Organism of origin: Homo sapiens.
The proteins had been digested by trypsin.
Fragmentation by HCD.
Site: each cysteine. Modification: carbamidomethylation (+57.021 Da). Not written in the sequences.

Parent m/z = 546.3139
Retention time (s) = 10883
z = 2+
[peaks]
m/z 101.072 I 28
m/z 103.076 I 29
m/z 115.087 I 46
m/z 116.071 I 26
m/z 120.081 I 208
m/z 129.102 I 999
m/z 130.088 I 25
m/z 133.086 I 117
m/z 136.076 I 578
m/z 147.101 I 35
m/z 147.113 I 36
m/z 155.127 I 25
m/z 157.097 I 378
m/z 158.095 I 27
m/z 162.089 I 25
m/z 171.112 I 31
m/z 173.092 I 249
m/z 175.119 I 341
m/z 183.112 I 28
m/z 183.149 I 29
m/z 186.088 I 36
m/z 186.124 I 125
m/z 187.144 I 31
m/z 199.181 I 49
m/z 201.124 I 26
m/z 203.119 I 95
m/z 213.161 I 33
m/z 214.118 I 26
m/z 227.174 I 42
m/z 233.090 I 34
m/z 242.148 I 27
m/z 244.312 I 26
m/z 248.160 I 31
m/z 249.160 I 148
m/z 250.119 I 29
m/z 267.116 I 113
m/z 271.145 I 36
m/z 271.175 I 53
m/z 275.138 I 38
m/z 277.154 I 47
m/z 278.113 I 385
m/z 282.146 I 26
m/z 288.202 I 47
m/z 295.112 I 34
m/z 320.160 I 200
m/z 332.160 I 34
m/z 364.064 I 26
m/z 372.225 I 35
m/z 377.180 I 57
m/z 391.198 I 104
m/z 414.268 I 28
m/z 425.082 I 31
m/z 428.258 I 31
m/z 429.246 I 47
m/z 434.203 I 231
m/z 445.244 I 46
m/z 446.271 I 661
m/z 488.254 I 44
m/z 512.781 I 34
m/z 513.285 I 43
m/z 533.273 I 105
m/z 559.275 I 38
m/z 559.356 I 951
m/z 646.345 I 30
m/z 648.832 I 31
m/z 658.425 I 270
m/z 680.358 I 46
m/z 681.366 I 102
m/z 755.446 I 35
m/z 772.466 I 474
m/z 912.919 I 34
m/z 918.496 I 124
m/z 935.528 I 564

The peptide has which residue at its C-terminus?
Arginine [R].

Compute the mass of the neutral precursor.
Applying (m/z − 1.00728) × 2 yields 1090.613 Da.

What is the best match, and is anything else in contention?
(+43.01)-IYNVIGTLR [99%]

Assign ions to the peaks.
y1 175.12; y2 288.20; y4 446.27; y5 559.36; y6 658.43; y7 772.47; y8 935.53; b1 157.10; b2 320.16; b3 434.20; b4 533.27; y2-NH3 271.18; y3-NH3 372.23; y4-H2O 428.26; y4-NH3 429.25; y7-NH3 755.45; y8-NH3 918.50; a1 129.10; internal IG 171.11; internal NV-CO 186.12; internal VI 213.16; internal NV 214.12; internal YN-CO 250.12; internal YN 278.11; internal YNV 377.18; imm Y 136.08

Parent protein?
Putative N-acetylated-alpha-linked acidic dipeptidase (FOLH1B, Q9HBA9), residues 47 to 55 (shared; other genes: 1).

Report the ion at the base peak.
The signal at m/z 129.102 corresponds to a1, namely the first residue (I), charge 1+, minus CO.

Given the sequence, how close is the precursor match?
We calculate m/z 546.3140, so the error is -0.2 ppm.

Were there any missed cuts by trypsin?
Missed sites: 0.